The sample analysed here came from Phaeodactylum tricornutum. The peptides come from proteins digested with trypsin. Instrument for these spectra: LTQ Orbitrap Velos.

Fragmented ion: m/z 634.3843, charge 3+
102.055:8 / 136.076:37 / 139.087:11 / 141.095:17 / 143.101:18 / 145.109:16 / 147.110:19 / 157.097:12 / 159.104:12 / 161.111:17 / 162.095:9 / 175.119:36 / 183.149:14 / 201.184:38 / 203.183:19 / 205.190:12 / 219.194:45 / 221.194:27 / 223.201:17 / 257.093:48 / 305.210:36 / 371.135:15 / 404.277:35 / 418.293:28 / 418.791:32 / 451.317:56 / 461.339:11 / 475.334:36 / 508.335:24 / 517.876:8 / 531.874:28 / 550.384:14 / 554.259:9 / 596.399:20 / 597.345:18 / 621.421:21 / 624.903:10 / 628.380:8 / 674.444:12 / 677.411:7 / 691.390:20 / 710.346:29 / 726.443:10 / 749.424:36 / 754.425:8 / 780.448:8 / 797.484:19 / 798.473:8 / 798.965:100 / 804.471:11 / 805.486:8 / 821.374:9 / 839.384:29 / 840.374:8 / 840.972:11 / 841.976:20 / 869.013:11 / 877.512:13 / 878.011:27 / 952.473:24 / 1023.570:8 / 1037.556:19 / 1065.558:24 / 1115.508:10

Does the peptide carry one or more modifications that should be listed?
Yes. To be listed: an iTRAQ 8-plex tag on the N-terminus and an iTRAQ 8-plex tag on K2.

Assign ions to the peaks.
y1+ = 175.119, y4+ = 554.259, y6+ = 710.346, y7+ = 839.384, y8+ = 952.473, y9+ = 1065.558, y10++ = 749.424, b1+ = 404.277, b2++ = 418.791, b3++ = 475.334, b4++ = 531.874, b5++ = 596.399, b6++ = 624.903, b7++ = 674.444, y7-H2O+ = 821.374, precursor-H2O+++ = 628.380, E immonium = 102.055, Y immonium = 136.076, cleaved tag = 305.210

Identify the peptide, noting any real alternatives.
1) [+304.2054]-VK[+304.2054]LLEGVSYER: 0.99

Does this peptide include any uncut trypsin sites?
Yes: after K2 (1 in all).

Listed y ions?
y1, y4, y6, y7, y8, y9 and y10.